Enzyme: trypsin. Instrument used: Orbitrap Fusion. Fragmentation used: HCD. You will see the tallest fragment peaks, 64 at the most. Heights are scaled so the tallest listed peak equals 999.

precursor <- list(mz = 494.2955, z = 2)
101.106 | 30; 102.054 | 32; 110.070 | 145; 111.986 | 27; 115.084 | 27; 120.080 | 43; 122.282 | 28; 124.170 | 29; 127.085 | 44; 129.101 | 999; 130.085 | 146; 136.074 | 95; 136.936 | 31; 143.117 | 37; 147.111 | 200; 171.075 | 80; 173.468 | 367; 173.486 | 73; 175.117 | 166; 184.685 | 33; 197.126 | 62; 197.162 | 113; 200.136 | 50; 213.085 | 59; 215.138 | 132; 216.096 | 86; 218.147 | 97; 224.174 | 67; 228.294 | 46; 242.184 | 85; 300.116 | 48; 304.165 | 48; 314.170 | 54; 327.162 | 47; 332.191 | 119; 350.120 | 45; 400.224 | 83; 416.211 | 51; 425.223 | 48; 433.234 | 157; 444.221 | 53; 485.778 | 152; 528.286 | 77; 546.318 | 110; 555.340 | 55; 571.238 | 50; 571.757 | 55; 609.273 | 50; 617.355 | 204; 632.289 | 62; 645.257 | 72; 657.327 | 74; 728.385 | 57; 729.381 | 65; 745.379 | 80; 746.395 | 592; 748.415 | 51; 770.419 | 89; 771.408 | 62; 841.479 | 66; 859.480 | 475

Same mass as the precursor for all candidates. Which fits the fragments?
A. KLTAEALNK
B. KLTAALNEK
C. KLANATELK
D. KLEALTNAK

The peptide is KLEALTNAK (D).

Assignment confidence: 0.99
Labelled peaks:
a1	101.106
immonium E	102.054
y1-H2O	129.101
y1-NH3	130.085
y1	147.111
LT-H2O internal	197.126
y2-H2O	200.136
LT internal	215.138
TN internal	216.096
y2	218.147
b2-H2O	224.174
b2	242.184
LEA internal	314.170
y3	332.191
y4-NH3	416.211
y4	433.234
parent-NH3^2	485.778
y5	546.318
b5	555.340
y6	617.355
y7-H2O	728.385
y7	746.395
y8	859.480